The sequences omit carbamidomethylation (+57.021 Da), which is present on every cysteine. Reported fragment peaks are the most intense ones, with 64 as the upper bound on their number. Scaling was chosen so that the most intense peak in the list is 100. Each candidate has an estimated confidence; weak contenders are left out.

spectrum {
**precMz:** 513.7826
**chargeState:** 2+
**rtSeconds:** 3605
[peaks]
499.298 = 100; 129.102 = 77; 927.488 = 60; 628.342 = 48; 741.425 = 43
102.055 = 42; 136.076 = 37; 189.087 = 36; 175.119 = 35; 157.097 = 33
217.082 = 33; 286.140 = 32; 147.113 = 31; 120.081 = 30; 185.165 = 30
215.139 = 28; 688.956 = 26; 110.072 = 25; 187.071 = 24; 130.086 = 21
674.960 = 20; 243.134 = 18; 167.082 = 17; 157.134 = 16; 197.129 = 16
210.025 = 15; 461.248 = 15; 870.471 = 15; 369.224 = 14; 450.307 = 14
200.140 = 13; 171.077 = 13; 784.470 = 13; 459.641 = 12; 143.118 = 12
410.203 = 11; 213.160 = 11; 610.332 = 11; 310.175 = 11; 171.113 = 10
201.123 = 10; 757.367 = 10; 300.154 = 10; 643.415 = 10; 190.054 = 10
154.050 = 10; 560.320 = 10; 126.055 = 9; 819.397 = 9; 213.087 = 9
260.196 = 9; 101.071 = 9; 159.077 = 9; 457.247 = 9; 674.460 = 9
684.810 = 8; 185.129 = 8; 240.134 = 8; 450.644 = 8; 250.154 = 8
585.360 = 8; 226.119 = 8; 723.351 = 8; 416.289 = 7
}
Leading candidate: VGEIEPNIR - 0.99
Calculated mass: 1025.5506 Da
Bonds covered: 6 of 8
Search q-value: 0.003
From protein: Signal recognition particle subunit SRP68 (DPMN_025743, A0A9D4RC41)
Position in protein: 162-170
Assigned peaks: y4 at 499.298, a2 at 129.102, y8 at 927.488, y5 at 628.342, y6 at 741.425, Imm-E at 102.055, y1 at 175.119, b2 at 157.097, b3 at 286.140, y7 at 870.471, y5-H2O at 610.332, internal GEI at 300.154, y4++ at 250.154

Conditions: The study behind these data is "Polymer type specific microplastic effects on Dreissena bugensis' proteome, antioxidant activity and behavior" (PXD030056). Sample species: Dreissena rostriformis bugensis. Recorded for this sample: material: digestive gland. Protease: trypsin. Measured on Q Exactive HF-X.